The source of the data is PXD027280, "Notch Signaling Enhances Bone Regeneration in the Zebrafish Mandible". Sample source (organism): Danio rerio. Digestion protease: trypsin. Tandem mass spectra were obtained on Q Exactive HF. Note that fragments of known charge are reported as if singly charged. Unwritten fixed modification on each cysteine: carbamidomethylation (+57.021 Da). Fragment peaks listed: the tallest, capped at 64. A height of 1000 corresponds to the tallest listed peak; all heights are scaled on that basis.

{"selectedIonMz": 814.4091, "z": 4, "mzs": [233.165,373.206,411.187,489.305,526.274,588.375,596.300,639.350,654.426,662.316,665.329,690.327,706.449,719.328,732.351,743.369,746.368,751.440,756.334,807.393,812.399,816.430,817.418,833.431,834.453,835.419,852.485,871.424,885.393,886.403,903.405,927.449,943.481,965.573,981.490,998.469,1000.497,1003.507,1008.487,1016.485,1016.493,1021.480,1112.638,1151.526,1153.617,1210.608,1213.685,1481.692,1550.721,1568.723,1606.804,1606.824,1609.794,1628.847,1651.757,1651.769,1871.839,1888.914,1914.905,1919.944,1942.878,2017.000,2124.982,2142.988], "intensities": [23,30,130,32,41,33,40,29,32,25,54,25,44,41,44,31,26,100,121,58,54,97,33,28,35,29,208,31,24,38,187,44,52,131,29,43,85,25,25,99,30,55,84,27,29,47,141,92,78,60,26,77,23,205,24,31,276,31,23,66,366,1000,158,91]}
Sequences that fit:
- SRQELEQHSVDTASTSDAVTFITYVQTLK	99%
Mods: none
Theoretical neutral mass: 3253.6103 Da
Mass error: -0.9 ppm
Backbone bonds with an ion: 14 of 28
Organism: Danio rerio
Measured neutral mass: 3253.607 Da
Order taken from the database: S1-E6, S9-A13, T15-D17, Q26-K29
Ions assigned:
| m/z | ion |
|---|---|
| 489.305 | y4 |
| 588.375 | y5 +V |
| 751.440 | y6 +Y |
| 852.485 | y7 +T |
| 965.573 | y8 +I |
| 1112.638 | y9 +F |
| 1213.685 | y10 +T |
| 743.369 | b6 |
| 871.424 | b7 +Q |
| 1008.487 | b8 +H |
| 1481.692 | b13 |
| 1568.723 | b14 +S |
| 1871.839 | b17 +TSD |
| 1942.878 | b18 +A |
| 1021.480 | b19^2 +V |
| 2142.988 | b20 +T |
| 732.351 | b13-H2O^2 |
| 1550.721 | b14-H2O |
| 1651.769 | b15-H2O |
| 2124.982 | b20-H2O |